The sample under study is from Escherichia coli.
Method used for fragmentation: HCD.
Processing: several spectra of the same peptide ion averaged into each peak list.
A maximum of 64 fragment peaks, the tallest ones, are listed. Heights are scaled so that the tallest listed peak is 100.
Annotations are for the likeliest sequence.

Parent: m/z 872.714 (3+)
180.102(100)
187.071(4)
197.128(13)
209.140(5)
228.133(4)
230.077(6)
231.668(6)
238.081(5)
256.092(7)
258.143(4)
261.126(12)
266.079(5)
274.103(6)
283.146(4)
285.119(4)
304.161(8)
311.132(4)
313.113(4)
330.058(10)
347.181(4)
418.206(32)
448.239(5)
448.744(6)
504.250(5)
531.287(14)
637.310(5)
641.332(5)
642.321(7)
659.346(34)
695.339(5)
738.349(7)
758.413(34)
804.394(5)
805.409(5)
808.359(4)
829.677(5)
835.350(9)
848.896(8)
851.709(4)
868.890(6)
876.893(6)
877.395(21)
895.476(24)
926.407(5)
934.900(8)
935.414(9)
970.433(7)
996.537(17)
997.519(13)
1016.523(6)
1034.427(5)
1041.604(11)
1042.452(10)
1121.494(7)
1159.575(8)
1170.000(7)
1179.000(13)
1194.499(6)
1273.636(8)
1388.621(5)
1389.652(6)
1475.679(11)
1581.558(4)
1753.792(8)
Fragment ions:
ion	m/z
y7	758.413
y6	659.346
y4	418.206
y8	895.476
y16^2+	877.395
y9	996.537
y5	531.287
b2-CH4SO	197.128
b2	261.126
y20^2+	1042.452
y17^2+ isotope	935.414
y10	1159.575
y17^2+	934.900
y16	1753.792
y15^2+	848.896
y18^2+	970.433
y22^2+	1121.494
y23-NH3^2+	1170.000
y6-NH3	642.321
internal SAD-H2O	256.092
y16-NH3^2+	868.890
internal DGG	230.077
y12	1389.652
internal SAD	274.103
y12^2+	695.339
y17-NH3^2+	926.407
b20-H2O^2+	1034.427
y8^2+	448.239
y6-H2O	641.332
internal VQ	228.133
a3	347.181
internal AD	187.071
Proposed sequence: IM[+15.9949]NGTGSADGGYSDN[+0.9840]YTHVQIGADR (highly likely) / IM[+15.9949]N[+0.9840]GTGSADGGYSDNYTHVQIGADR (less likely)
Molecular formula: C107H162N32O43S | Stretches of unproven order: I1-M2, G4-T5, G6-S7, G11-S13, D14-N15, G22-R25